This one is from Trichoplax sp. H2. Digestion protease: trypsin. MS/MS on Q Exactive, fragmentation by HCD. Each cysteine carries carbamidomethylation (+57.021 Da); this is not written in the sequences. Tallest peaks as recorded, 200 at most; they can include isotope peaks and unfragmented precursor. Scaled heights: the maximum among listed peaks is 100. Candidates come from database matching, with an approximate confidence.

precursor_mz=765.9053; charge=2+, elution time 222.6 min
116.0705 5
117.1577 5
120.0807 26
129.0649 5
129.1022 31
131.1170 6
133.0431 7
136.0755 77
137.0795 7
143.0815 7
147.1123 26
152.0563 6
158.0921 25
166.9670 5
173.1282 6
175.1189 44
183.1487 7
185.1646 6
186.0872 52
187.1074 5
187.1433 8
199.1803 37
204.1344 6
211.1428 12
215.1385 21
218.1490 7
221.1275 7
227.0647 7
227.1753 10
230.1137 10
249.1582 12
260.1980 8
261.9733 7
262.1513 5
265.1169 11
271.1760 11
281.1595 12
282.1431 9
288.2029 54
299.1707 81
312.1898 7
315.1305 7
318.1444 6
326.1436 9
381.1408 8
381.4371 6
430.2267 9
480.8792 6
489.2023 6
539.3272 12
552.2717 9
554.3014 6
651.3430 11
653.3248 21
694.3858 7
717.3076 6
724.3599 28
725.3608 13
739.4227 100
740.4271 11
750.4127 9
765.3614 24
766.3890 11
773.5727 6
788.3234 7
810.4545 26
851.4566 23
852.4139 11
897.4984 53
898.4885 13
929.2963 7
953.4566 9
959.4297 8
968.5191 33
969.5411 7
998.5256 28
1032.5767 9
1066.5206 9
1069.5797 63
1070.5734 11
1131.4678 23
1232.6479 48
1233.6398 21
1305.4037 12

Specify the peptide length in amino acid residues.
Its length is 14 residues.

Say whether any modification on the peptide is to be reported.
No, there is none to report.

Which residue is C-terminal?
Residue: arginine (R).

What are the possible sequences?
NALYTASAPAPLWR
Match probability: 98%

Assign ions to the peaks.
175.1189 [y(1)], 739.4227 [y(6)], 810.4545 [y(7)], 897.4984 [y(8)], 968.5191 [y(9)], 1069.5797 [y(10)], 1232.6479 [y(11)], 186.0872 [b(2)], 299.1707 [b(3)], 554.3014 [y(4)-17], 281.1595 [b(3)-18], 282.1431 [b(3)-17], 158.0921 [a(2)], 271.1760 [a(3)], 183.1487 [internal PL-28], 211.1428 [internal PL], 230.1137 [internal ASA], 265.1169 [internal YT], 136.0755 [immonium Y], 137.0795 [immonium Y M+1], 740.4271 [y(6) M+1]

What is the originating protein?
Endothelin-converting enzyme 1 (TRIADDRAFT_63323, B3RZU7, Trichoplax adhaerens), residues 421 to 434.

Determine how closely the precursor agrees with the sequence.
Against the calculated m/z of 765.9068, the error is -2.0 ppm.